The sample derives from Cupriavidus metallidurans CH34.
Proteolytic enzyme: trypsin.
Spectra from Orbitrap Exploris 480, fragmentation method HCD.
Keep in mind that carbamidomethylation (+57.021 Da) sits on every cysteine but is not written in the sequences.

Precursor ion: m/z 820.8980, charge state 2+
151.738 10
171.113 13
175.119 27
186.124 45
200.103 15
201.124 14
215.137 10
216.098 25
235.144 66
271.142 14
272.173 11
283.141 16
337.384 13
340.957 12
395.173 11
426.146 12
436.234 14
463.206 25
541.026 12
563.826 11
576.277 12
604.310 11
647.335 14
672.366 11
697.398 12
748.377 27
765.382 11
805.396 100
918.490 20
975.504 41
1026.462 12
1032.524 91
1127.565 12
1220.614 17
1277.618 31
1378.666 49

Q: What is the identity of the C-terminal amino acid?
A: Arginine, written R.

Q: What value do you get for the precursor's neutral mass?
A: The calculation (m/z − 1.00728) × 2 returns 1639.781 Da.

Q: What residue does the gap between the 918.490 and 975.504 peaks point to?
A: The distance between the peaks is 57.014, which fits the residue mass of glycine (G), 57.021.

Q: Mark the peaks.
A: 175.119 -> y_1, 463.206 -> y_3, 647.335 -> y_5, 748.377 -> y_6, 805.396 -> y_7, 918.490 -> y_8, 975.504 -> y_9, 1032.524 -> y_10, 1277.618 -> y_13, 1378.666 -> y_14, 235.144 -> a_2, 171.113 -> internal GI, 201.124 -> internal VT, 216.098 -> internal TGG

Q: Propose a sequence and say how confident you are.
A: {"YVTGGMGGIGTAICQR": "99%"}

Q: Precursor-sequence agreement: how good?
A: From the calculated m/z, 820.8978, an error of +0.2 ppm follows.